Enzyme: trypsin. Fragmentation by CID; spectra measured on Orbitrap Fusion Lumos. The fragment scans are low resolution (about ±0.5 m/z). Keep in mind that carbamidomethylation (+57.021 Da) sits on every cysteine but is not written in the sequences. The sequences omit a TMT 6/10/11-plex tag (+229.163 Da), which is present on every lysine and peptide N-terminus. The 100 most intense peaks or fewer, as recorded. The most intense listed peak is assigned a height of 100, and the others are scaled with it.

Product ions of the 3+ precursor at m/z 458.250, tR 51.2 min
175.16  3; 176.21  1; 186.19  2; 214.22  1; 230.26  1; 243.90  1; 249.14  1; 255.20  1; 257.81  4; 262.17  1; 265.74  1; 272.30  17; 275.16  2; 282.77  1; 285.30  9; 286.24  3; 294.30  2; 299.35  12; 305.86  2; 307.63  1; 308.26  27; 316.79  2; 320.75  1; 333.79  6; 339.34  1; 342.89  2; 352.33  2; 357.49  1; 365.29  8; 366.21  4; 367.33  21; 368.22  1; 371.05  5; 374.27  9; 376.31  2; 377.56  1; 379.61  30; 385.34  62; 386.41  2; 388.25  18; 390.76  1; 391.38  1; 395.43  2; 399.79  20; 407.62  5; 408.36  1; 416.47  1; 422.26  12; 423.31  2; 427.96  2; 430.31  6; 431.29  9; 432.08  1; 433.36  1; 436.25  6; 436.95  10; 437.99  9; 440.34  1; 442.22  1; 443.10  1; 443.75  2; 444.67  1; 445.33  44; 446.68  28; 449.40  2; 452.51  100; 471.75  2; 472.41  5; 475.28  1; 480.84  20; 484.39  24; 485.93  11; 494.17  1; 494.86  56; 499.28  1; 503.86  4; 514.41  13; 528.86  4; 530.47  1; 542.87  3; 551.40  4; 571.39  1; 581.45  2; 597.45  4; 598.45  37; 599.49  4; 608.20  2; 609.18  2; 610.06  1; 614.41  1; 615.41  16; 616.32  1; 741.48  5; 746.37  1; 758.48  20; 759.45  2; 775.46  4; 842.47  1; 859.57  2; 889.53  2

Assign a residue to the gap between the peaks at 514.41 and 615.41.
Between the peaks lies a gap of 101.00, matching threonine (T), for which the residue mass is 101.05.

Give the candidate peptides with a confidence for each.
HFTCNVLPR
P(correct): 99%

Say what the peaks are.
* 175.16 = y1
* 257.81 = b2++
* 272.30 = y2
* 308.26 = b3++
* 367.33 = b1
* 368.22 = b1 13C
* 379.61 = y6++
* 385.34 = y3
* 386.41 = y3 13C
* 388.25 = b4++
* 430.31 = y7++
* 445.33 = b5++
* 452.51 = prec-H2O+++
* 484.39 = y4
* 485.93 = b6-H2O++
* 494.86 = b6++
* 503.86 = y8++
* 514.41 = b2
* 551.40 = b7++
* 581.45 = y5-NH3
* 597.45 = b3-H2O
* 598.45 = y5
* 599.49 = y5 13C
* 615.41 = b3
* 616.32 = b3 13C
* 741.48 = y6-NH3
* 758.48 = y6
* 759.45 = y6 13C
* 775.46 = b4
* 859.57 = y7
* 889.53 = b5